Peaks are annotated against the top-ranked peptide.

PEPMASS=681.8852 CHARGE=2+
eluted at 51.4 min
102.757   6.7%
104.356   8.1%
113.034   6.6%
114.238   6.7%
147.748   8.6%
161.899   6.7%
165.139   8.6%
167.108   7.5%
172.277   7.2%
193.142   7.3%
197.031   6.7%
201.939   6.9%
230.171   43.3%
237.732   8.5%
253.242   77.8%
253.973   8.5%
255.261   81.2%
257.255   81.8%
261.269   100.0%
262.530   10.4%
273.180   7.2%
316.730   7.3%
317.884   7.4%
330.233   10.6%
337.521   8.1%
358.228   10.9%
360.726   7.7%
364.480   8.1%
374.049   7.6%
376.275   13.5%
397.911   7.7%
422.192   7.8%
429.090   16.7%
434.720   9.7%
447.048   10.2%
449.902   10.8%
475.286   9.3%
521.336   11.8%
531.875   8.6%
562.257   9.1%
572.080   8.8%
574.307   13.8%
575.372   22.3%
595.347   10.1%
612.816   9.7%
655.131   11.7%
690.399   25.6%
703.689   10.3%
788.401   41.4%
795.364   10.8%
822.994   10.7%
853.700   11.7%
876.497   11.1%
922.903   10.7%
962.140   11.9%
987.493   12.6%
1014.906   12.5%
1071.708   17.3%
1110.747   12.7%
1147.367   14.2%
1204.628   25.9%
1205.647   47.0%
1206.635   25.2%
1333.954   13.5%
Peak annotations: 376.275 (y(1) +K[+229.1629]) | 575.372 (y(3) +QA) | 690.399 (y(4) +D) | 876.497 (y(6) +SV) | 358.228 (b(1) +[+229.1629]-Q) | 574.307 (b(3) +ES) | 788.401 (b(5) +VD) | 987.493 (b(7) +QA) | 330.233 (a(1)) | 230.171 (whole tag)
Candidate sequences: {"[+229.1629]-QESVDQAK[+229.1629]": "strong, 90%"}
Modified residues: a TMT 6/10/11-plex tag on the N-terminus and a TMT 6/10/11-plex tag on K8 | Precursor mass error: +0.2 ppm | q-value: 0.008 | Stretches of unproven order: Q6-A7

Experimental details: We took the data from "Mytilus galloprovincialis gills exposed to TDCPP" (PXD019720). The sample originates from Mytilus galloprovincialis. Recorded for this sample: run type: fraction series; material: gills; mixed conditions: control, solvent control (acetone) and TDCPP 10 µg/L at 7 and 28 days; extract: high pH reversed-phase peptide fraction; fraction: fraction 2. The sample was digested using trypsin. For these measurements the instrument was LTQ Orbitrap Elite.